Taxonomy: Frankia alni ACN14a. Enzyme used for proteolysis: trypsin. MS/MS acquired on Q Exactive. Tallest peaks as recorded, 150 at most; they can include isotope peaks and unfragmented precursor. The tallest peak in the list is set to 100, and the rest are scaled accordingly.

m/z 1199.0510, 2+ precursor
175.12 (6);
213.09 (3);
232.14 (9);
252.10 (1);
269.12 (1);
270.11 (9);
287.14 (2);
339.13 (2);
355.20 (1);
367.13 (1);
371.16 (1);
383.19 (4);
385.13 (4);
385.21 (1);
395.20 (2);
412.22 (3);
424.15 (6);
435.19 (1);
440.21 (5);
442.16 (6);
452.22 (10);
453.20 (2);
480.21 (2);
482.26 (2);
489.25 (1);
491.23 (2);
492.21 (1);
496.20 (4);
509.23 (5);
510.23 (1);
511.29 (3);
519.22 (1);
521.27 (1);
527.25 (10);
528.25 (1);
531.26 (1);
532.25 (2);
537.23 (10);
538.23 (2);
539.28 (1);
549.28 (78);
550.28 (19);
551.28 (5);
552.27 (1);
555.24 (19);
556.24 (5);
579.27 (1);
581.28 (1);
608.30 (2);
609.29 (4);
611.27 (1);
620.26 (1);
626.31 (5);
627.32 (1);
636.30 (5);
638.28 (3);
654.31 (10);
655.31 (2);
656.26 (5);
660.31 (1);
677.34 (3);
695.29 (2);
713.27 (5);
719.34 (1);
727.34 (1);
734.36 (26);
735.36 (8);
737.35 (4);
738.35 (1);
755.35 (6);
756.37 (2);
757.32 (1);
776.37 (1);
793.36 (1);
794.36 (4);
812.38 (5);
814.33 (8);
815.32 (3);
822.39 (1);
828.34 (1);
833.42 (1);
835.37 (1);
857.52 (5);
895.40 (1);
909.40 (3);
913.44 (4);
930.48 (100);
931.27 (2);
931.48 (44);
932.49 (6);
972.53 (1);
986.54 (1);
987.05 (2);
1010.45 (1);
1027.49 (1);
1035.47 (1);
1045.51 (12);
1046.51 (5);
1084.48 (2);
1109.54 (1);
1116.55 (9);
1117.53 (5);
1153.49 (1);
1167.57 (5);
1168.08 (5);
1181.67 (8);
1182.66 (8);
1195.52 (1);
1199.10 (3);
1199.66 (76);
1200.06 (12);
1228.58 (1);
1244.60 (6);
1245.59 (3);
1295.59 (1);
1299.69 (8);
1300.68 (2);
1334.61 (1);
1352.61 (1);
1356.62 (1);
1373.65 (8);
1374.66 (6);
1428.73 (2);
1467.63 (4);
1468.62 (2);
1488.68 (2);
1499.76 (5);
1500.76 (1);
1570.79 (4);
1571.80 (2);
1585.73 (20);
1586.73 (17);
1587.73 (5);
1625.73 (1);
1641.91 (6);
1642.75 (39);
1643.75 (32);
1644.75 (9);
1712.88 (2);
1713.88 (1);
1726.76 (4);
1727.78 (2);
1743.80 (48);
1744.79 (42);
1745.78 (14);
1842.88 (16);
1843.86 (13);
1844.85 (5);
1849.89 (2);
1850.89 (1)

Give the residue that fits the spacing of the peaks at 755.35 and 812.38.
Taking the difference yields 57.03, in agreement with glycine (G), residue mass 57.02.

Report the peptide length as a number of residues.
The peptide has 24 residues.

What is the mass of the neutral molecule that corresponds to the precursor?
2396.087 Da, from (m/z − 1.00728) × 2.

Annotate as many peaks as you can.
175.12 (y_1 +R), 232.14 (y_2 +G), 395.20 (y_3 +Y), 549.28 (y_5 +PG), 677.34 (y_6 +Q), 734.36 (y_7 +G), 833.42 (y_8 +V), 930.48 (y_9 +P), 1045.51 (y_10 +D), 1116.55 (y_11 +A), 1244.60 (y_12 +Q), 1373.65 (y_13 +E), 1488.68 (y_14 +D), 1585.73 (y_15 +P), 793.36 (y_15++), 1642.75 (y_16 +G), 1743.80 (y_17 +T), 1842.88 (y_18 +V), 270.11 (b_3 +DGP), 385.13 (b_4 +D), 442.16 (b_5 +G), 555.24 (b_6 +L), 654.31 (b_7 +V), 755.35 (b_8 +T), 812.38 (b_9 +G), 1153.49 (b_12 +PDE), 1352.61 (b_14 +QA), 1467.63 (b_15 +D), 532.25 (y_5-NH3), 660.31 (y_6-NH3), 1027.49 (y_10-H2O), 1356.62 (y_13-NH3), 1625.73 (y_16-NH3), 1726.76 (y_17-NH3), 252.10 (b_3-H2O), 367.13 (b_4-H2O), 424.15 (b_5-H2O), 537.23 (b_6-H2O), 636.30 (b_7-H2O), 737.35 (b_8-H2O), 794.36 (b_9-H2O), 527.25 (a_6), 626.31 (a_7), 213.09 (int(PD)), 355.20 (int(VTGP)), 371.16 (int(TGPD)), 383.19 (int(PDGL)), 385.21 (int(DGLV)), 482.26 (int(PDGLV)), 528.25 (a_6 13C), 550.28 (y_5 13C), 551.28 (y_5 13C2), 556.24 (b_6 13C), 655.31 (b_7 13C), 735.36 (y_7 13C), 738.35 (b_8-H2O 13C), 931.48 (y_9 13C), 932.49 (y_9 13C2), 1046.51 (y_10 13C), 1374.66 (y_13 13C), 1468.62 (b_15 13C), 1586.73 (y_15 13C), 1587.73 (y_15 13C2), 1643.75 (y_16 13C), 1644.75 (y_16 13C2), 1744.79 (y_17 13C)

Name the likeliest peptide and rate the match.
DGPDGLVTGPDEQADPVGQPGYGR - confident

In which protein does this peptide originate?
Branched-chain amino acid aminotransferase (FRAAL4661, Q0RGT3), residues 318 to 341.

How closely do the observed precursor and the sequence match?
From the calculated m/z, 1199.0513, an error of -0.2 ppm follows.